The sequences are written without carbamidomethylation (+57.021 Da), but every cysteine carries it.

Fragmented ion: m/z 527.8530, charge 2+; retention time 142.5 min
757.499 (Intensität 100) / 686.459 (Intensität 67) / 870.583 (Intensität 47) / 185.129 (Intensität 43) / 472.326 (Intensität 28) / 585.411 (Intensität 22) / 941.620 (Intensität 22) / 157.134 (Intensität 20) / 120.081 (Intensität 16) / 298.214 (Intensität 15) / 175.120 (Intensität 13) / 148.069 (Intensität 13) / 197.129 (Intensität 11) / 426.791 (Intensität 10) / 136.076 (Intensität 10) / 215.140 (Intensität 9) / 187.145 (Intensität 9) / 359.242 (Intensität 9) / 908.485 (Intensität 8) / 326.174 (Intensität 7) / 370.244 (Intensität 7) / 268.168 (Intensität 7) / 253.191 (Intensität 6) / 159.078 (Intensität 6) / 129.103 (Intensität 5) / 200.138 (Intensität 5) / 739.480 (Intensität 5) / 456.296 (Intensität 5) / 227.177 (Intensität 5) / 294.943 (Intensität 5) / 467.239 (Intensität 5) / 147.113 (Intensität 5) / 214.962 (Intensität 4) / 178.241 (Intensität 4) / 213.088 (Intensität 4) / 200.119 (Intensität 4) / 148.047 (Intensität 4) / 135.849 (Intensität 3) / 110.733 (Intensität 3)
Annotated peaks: a2 = 157.134 | y1 = 175.120 | b2 = 185.129 | int. TI-CO = 187.145 | int. TI-H2O = 197.129 | int. TI = 215.140 | int. IL = 227.177 | b3 = 298.214 | y3 = 359.242 | y7-H2O++ = 370.244 | y8-H2O++ = 426.791 | y4 = 472.326 | y5 = 585.411 | y6 = 686.459 | y7-H2O = 739.480 | y7 = 757.499 | y8 = 870.583 | y9 = 941.620
Best match: LAIATILALR (99%)
Theoretical neutral mass: 1053.6910 Da | Precursor error: +0.4 ppm | Cleavages seen: 8 of 9 | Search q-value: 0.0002 | Organism: Caenorhabditis elegans | Measured neutral mass: 1053.691 Da | Residues whose order the peaks leave open: A8-L9

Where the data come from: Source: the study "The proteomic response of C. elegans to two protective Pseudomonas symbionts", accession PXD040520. Organism(s): Caenorhabditis elegans. Conditions of this sample: material: whole body; genotype: wild type; treatment: Pseudomonas lurida MYb11; time: 12 h post L4 (young adult); medium: peptone-free medium plates. Digestion: trypsin. MS instrument: Orbitrap Fusion Lumos | fragmentation: HCD.